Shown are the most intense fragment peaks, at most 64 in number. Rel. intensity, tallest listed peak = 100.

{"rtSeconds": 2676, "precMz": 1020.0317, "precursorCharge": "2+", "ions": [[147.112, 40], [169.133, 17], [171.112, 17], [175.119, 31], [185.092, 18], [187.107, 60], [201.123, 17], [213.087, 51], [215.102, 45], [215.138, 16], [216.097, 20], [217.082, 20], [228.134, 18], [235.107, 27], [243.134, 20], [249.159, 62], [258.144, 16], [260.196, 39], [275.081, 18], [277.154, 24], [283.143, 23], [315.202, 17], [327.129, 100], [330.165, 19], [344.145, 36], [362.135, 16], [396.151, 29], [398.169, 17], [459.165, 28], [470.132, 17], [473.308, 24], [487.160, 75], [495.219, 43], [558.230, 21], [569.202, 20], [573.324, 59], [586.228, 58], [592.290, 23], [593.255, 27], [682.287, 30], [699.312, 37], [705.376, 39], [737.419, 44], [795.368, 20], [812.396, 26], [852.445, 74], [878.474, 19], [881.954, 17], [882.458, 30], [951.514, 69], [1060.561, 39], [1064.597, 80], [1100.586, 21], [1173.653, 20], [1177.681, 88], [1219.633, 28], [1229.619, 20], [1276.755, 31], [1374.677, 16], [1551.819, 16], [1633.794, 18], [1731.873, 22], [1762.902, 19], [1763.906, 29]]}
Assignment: IYPDNC(cam)VLLVDTYNVLK (0.99)
Molecular formula: C93H147N21O28S
Matched intensity: 45%
Cleavages seen: 10 of 16
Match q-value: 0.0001
Protein match: Nicotinate phosphoribosyltransferase (SAMN05660923_02432, A0A1H3CAE9)
Residues: 226-242
Protein's organism: Tepidimicrobium xylanilyticum
Order taken from the database: I1-Y2, P3-C6, T12-Y13, N14-V15
Peak identities:
y1: 147.112
a2: 249.159
y2: 260.196
b2: 277.154
internal PDN: 327.129
y4: 473.308
internal PDNC(cam): 487.160
internal PDNC(cam)V: 586.228
internal PDNC(cam)VL: 699.312
y6: 737.419
y7: 852.445
y15^2+: 881.954
y15^2+ isotope: 882.458
y8: 951.514
y9: 1064.597
y10: 1177.681
y11: 1276.755
y15: 1762.902
y15 isotope: 1763.906

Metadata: The digesting enzyme was trypsin. Instrument: Q Exactive, HCD.